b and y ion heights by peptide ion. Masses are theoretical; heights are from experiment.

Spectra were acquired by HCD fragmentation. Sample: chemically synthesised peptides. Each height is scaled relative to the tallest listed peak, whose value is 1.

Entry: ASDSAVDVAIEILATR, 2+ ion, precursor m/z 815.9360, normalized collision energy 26
mz[159.076]=0.10 "b2"
mz[347.204]=0.21 "y3"
mz[361.135]=0.16 "b4"
mz[432.173]=0.12 "b5"
mz[573.372]=0.13 "y5"
mz[646.268]=0.18 "b7"
mz[702.414]=0.27 "y6"
mz[815.499]=0.43 "y7"
mz[816.373]=0.41 "b9"
mz[886.536]=0.80 "y8"
mz[985.604]=0.19 "y9"
mz[1100.631]=1.00 "y10"
mz[1199.699]=0.48 "y11"
mz[1270.737]=0.18 "y12"

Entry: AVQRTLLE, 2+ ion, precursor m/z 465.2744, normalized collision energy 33
mz[148.060]=0.55 "y1"
mz[171.113]=0.22 "b2"
mz[228.140]=0.02 "b4^2+"
mz[261.145]=0.26 "y2"
mz[278.664]=0.05 "b5^2+"
mz[299.171]=0.02 "b3"
mz[455.272]=0.13 "b4"
mz[556.320]=0.32 "b5"
mz[631.377]=0.21 "y5"
mz[669.404]=0.79 "b6"
mz[759.436]=1.00 "y6"
mz[782.488]=0.28 "b7"
mz[858.504]=0.05 "y7"

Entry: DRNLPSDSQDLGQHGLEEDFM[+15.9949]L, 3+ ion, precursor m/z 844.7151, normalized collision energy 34
mz[132.102]=0.12 "y1"
mz[272.135]=0.07 "b2"
mz[279.137]=0.43 "y2"
mz[386.178]=0.15 "b3"
mz[426.206]=0.05 "y3"
mz[443.207]=0.05 "b8^2+"
mz[499.262]=0.60 "b4"
mz[564.749]=0.09 "b10^2+"
mz[683.347]=0.13 "b6"
mz[782.361]=0.25 "b14^2+"
mz[798.374]=0.56 "b7"
mz[810.872]=0.38 "b15^2+"
mz[867.414]=0.22 "b16^2+"
mz[885.406]=0.10 "b8"
mz[931.935]=0.32 "b17^2+"
mz[996.456]=0.24 "b18^2+"
mz[1013.465]=0.17 "b9"
mz[1053.970]=1.00 "b19^2+"
mz[1127.504]=0.11 "b20^2+"
mz[1128.492]=0.70 "b10"
mz[1241.576]=0.10 "b11"
mz[1298.597]=0.11 "b12"
mz[1426.656]=0.32 "b13"
mz[1563.715]=0.04 "b14"

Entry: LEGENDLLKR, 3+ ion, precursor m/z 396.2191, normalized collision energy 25
mz[175.119]=0.11 "y1"
mz[243.134]=0.13 "b2"
mz[265.195]=0.02 "y4^2+"
mz[303.214]=0.08 "y2"
mz[322.708]=0.01 "y5^2+"
mz[379.730]=0.15 "y6^2+"
mz[416.298]=0.12 "y3"
mz[444.251]=0.05 "y7^2+"
mz[472.762]=1.00 "y8^2+"
mz[529.382]=0.11 "y4"
mz[537.283]=0.45 "y9^2+"
mz[644.409]=0.08 "y5"
mz[658.268]=0.01 "b6"
mz[758.452]=0.13 "y6"

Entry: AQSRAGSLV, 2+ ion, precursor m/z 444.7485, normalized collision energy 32
mz[118.086]=0.49 "y1"
mz[200.103]=0.19 "b2"
mz[231.170]=0.12 "y2"
mz[329.667]=0.02 "b7^2+"
mz[443.236]=0.07 "b4"
mz[514.273]=0.02 "b5"
mz[571.295]=0.08 "b6"
mz[602.362]=0.05 "y6"
mz[658.327]=0.89 "b7"
mz[689.394]=1.00 "y7"
mz[771.411]=0.54 "b8"
mz[817.453]=0.04 "y8"

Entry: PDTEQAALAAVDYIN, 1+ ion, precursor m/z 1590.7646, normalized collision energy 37
mz[213.087]=0.95 "b2"
mz[314.135]=1.00 "b3"
mz[443.177]=0.99 "b4"
mz[571.236]=0.88 "b5"
mz[642.273]=0.69 "b6"
mz[713.310]=0.62 "b7"
mz[826.394]=0.24 "b8"
mz[897.431]=0.15 "b9"

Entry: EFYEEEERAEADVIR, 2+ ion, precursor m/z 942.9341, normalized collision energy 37
mz[175.119]=0.73 "y1"
mz[277.118]=0.32 "b2"
mz[288.203]=0.07 "y2"
mz[387.271]=1.00 "y3"
mz[440.182]=0.07 "b3"
mz[465.262]=0.22 "y8^2+"
mz[502.298]=0.07 "y4"
mz[529.783]=0.29 "y9^2+"
mz[569.224]=0.05 "b4"
mz[573.336]=0.27 "y5"
mz[594.304]=0.17 "y10^2+"
mz[658.826]=0.24 "y11^2+"
mz[698.267]=0.02 "b5"
mz[702.378]=0.12 "y6"
mz[723.347]=0.02 "y12^2+"
mz[773.415]=0.24 "y7"
mz[804.879]=0.07 "y13^2+"
mz[878.413]=0.22 "y14^2+"
mz[1112.453]=0.07 "b8"
mz[1312.533]=0.07 "b10"
mz[1383.570]=0.02 "b11"
mz[1498.597]=0.39 "b12"
mz[1597.665]=0.02 "b13"
mz[1710.749]=0.02 "b14"

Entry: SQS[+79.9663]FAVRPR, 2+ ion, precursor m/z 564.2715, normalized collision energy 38
mz[175.119]=0.46 "y1"
mz[216.098]=0.54 "b2"
mz[264.174]=0.06 "y4^2+"
mz[272.172]=1.00 "y2"
mz[299.693]=0.23 "y5^2+"
mz[373.227]=0.75 "y6^2+"
mz[428.273]=0.22 "y3"
mz[527.341]=0.22 "y4"
mz[598.378]=0.37 "y5"
mz[745.447]=0.52 "y6"

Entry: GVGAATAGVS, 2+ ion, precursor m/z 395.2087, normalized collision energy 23
mz[106.050]=1.00 "y1"
mz[157.097]=0.26 "b2"
mz[205.118]=0.07 "y2"
mz[214.119]=0.06 "b3"
mz[262.140]=0.04 "y3"
mz[285.156]=0.07 "b4"
mz[333.177]=0.07 "y4"
mz[356.193]=0.09 "b5"
mz[434.225]=0.05 "y5"
mz[457.241]=0.05 "b6"
mz[505.262]=0.02 "y6"
mz[528.278]=0.11 "b7"
mz[585.299]=0.42 "b8"
mz[633.320]=0.03 "y8"
mz[684.367]=0.20 "b9"
mz[732.389]=0.02 "y9"

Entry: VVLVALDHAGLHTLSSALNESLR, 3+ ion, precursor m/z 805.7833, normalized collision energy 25
mz[175.119]=0.02 "y1"
mz[199.144]=0.31 "b2"
mz[312.228]=0.33 "b3"
mz[411.297]=0.12 "b4"
mz[482.334]=0.07 "b5"
mz[613.356]=0.17 "b12^2+"
mz[618.321]=0.12 "y5"
mz[663.880]=0.24 "b13^2+"
mz[664.352]=0.98 "y12^2+"
mz[720.422]=0.26 "b14^2+"
mz[731.405]=0.12 "y6"
mz[749.405]=0.10 "y14^2+"
mz[763.938]=0.21 "b15^2+"
mz[784.923]=0.07 "y15^2+"
mz[802.442]=0.07 "y7"
mz[807.454]=0.05 "b16^2+"
mz[842.973]=0.10 "b17^2+"
mz[853.453]=0.26 "y16^2+"
mz[889.474]=0.14 "y8"
mz[899.515]=0.07 "b18^2+"
mz[910.966]=0.33 "y17^2+"
mz[956.536]=0.02 "b19^2+"
mz[967.508]=0.40 "y18^2+"
mz[976.506]=0.31 "y9"
mz[1003.027]=1.00 "y19^2+"
mz[1021.057]=0.10 "b20^2+"
mz[1052.561]=0.57 "y20^2+"
mz[1088.646]=0.07 "b11"
mz[1089.590]=0.21 "y10"
mz[1109.103]=0.69 "y21^2+"
mz[1190.638]=0.14 "y11"
mz[1327.696]=0.07 "y12"

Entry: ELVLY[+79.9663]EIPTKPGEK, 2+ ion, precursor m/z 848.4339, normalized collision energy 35
mz[147.113]=0.07 "y1"
mz[243.134]=0.53 "b2"
mz[342.202]=0.22 "b3"
mz[430.230]=0.92 "y4"
mz[455.286]=0.05 "b4"
mz[558.325]=0.16 "y5"
mz[698.316]=0.06 "b5"
mz[756.425]=1.00 "y7"
mz[869.509]=0.16 "y8"
mz[998.552]=0.07 "y9"
mz[1241.581]=0.20 "y10"
mz[1354.665]=0.08 "y11"

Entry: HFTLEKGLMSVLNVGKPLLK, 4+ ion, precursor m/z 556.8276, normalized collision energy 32
mz[147.113]=0.45 "y1"
mz[187.144]=0.06 "y3^2+"
mz[235.670]=0.05 "y4^2+"
mz[260.197]=0.24 "y2"
mz[285.135]=0.47 "b2"
mz[328.229]=0.06 "y6^2+"
mz[377.763]=0.09 "y7^2+"
mz[382.199]=0.05 "b10^3+"
mz[386.182]=0.12 "b3"
mz[407.216]=0.12 "b7^2+"
mz[434.784]=0.17 "y8^2+"
mz[463.758]=0.09 "b8^2+"
mz[470.334]=0.89 "y4"
mz[491.326]=0.06 "y9^2+"
mz[499.266]=0.17 "b4"
mz[529.279]=0.14 "b9^2+"
mz[540.861]=0.06 "y10^2+"
mz[572.795]=0.23 "b10^2+"
mz[576.015]=0.03 "y16^3+"
mz[598.429]=0.12 "y5"
mz[618.010]=0.11 "b17^3+"
mz[622.329]=0.39 "b11^2+"
mz[628.309]=0.45 "b5"
mz[647.392]=0.09 "y18^3+"
mz[649.897]=0.18 "y12^2+"
mz[655.450]=1.00 "y6"
mz[678.871]=0.20 "b12^2+"
mz[693.399]=0.05 "b19^3+"
mz[696.415]=0.06 "y19^3+"
mz[734.950]=0.15 "y14^2+"
mz[735.892]=0.23 "b13^2+"
mz[754.519]=0.32 "y7"
mz[756.404]=0.15 "b6"
mz[785.427]=0.05 "b14^2+"
mz[813.425]=0.09 "b7"
mz[813.937]=0.05 "b15^2+"
mz[868.561]=0.47 "y8"
mz[877.985]=0.05 "b16^2+"
mz[926.509]=0.06 "b8"
mz[981.646]=0.18 "y9"
mz[1167.746]=0.05 "y11"

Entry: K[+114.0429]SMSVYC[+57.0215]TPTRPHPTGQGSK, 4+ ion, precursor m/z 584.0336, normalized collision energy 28
mz[147.113]=0.08 "y1"
mz[234.145]=0.03 "y2"
mz[330.177]=0.06 "b2"
mz[337.677]=0.49 "y7^2+"
mz[405.694]=0.03 "b6^2+"
mz[406.206]=0.03 "y8^2+"
mz[421.558]=0.09 "y12^3+"
mz[461.218]=0.06 "b3"
mz[476.246]=0.05 "y5"
mz[508.584]=0.04 "y14^3+"
mz[548.250]=0.10 "b4"
mz[553.929]=0.05 "b13^3+"
mz[562.939]=0.24 "y15^3+"
mz[577.294]=0.07 "y6"
mz[583.307]=0.18 "y11^2+"
mz[595.962]=0.07 "y16^3+"
mz[619.963]=0.05 "b15^3+"
mz[624.972]=0.19 "y17^3+"
mz[631.834]=1.00 "y12^2+"
mz[647.318]=0.37 "b5"
mz[668.652]=0.33 "y18^3+"
mz[674.347]=0.15 "y7"
mz[682.357]=0.50 "y13^2+"
mz[697.663]=0.15 "y19^3+"
mz[762.373]=0.58 "y14^2+"
mz[810.381]=0.21 "b6"
mz[830.390]=0.33 "b13^2+"
mz[843.904]=0.39 "y15^2+"
mz[893.439]=0.05 "y16^2+"
mz[936.955]=0.20 "y17^2+"